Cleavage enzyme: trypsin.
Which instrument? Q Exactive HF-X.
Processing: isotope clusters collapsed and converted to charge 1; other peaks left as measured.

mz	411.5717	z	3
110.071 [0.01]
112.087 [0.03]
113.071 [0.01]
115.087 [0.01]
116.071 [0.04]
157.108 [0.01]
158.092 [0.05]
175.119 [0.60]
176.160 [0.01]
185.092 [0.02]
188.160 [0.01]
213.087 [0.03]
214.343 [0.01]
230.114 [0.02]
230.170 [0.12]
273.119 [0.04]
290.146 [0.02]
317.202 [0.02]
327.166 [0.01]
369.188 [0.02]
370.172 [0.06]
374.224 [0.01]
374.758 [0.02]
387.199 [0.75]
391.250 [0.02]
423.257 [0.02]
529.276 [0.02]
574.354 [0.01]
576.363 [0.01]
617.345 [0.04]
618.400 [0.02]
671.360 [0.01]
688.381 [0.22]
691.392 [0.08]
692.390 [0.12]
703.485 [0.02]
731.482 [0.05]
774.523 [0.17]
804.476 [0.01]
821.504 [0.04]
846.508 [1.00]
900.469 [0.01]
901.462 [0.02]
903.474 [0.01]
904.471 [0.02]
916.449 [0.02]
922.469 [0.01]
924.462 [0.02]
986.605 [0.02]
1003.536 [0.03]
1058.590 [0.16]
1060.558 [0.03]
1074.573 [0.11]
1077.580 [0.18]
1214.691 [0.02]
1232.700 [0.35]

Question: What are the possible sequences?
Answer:
1. (tmt)-SGK(tmt)DPDR - confident

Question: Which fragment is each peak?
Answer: 846.508 -> b4, 387.199 -> y3, 175.119 -> y1, 1232.700 -> prec, 1058.590 -> b6, 230.170 -> intact tag, 370.172 -> y3-NH3, 731.482 -> b3, 158.092 -> y1-NH3, 273.119 -> y2-NH3, 112.087 -> immonium R-NH3, 213.087 -> int DP, 703.485 -> a3, 290.146 -> y2, 369.188 -> y3-H2O, 317.202 -> b1, 185.092 -> int DP-CO, 157.108 -> y1-H2O, 374.224 -> b2

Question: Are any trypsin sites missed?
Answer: Yes; the enzyme missed 1, after K3.

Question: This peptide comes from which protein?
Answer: Serum amyloid A-4 protein (SAA4, P35542), residues 114 to 120.

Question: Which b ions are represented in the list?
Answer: b1, b2, b3, b4 and b6.